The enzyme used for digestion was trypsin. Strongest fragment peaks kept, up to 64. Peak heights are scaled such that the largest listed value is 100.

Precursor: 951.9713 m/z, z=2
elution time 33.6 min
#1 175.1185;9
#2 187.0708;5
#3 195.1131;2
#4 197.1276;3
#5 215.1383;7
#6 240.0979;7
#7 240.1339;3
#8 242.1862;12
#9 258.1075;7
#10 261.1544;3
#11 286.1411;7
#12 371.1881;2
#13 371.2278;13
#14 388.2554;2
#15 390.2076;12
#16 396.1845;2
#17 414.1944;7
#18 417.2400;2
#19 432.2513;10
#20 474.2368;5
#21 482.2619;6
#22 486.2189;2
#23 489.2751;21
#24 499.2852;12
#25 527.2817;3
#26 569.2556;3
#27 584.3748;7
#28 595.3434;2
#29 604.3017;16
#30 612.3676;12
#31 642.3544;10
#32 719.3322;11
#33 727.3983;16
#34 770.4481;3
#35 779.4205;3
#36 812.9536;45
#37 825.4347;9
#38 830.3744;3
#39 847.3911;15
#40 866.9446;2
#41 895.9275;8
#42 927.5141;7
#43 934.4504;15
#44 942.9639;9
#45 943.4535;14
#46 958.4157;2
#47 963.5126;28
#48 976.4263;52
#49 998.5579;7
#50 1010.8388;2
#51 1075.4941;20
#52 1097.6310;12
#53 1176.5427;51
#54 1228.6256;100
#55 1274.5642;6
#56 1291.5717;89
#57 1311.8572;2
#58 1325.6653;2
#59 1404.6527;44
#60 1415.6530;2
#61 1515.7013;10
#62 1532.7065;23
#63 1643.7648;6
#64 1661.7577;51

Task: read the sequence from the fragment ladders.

Precursor m/z 951.9713, charge 2+, neutral mass 1901.928 Da.

The y series is read from the C-terminus and starts from water plus a proton (19.018):
y1 175.1185: +156.1007 = R
y3 390.2076: +215.0891 = a gap (could be N + T, or Q + S, in either order)
y4 489.2751: +99.0675 = V
y5 604.3017: +115.0266 = D
y6 719.3322: +115.0305 = D
y7 847.3911: +128.0589 = Q
y8 976.4263: +129.0352 = E
y9 1075.4941: +99.0678 = V
y10 1176.5427: +101.0486 = T
y11 1291.5717: +115.0290 = D
y12 1404.6527: +113.0810 = L/I
y13 1532.7065: +128.0538 = Q
y14 1661.7577: +129.0512 = E
From the last y ion to the intact peptide (MH+): 241.18 = a gap (could be K + L/I, in either order)

Stepping through the b ions from the N-terminus, beginning from a proton (1.007):
b2 242.1862: +241.1789 = a gap (could be K + L/I, in either order)
b3 371.2278: +129.0416 = E
b4 499.2852: +128.0574 = Q
b5 612.3676: +113.0824 = L/I
b6 727.3983: +115.0307 = D
b8 927.5141: +200.1158 = a gap (could be L/I + S, or T + V, in either order)

Putting the steps together: [gap 241.1789]EQLDTVEQDDV[gap 215.0891]R. This is not a full sequence. Mass does not tell L from I, so L stands for either.

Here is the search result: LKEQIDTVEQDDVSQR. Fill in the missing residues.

- LK: calculated 241.179, observed 241.1789
- SQ: calculated 215.091, observed 215.0891
The whole peptide comes to 1901.933 Da, against 1901.928 measured.

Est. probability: 0.99
Fragment assignments:
175.1185: y1
240.0979: int. EQ-H2O
242.1862: b2
258.1075: int. EQ
371.1881: int. EQI
371.2278: b3
390.2076: y3
482.2619: b4-NH3
486.2189: int. EQID
489.2751: y4
499.2852: b4
584.3748: a5
595.3434: b5-NH3
604.3017: y5
612.3676: b5
719.3322: y6
727.3983: b6
847.3911: y7
927.5141: b8
942.9639: prec-H2O(2+)
943.4535: prec-NH3(2+)
958.4157: y8-H2O
976.4263: y8
1075.4941: y9
1176.5427: y10
1291.5717: y11
1404.6527: y12
1515.7013: y13-NH3
1532.7065: y13
1643.7648: y14-H2O
1661.7577: y14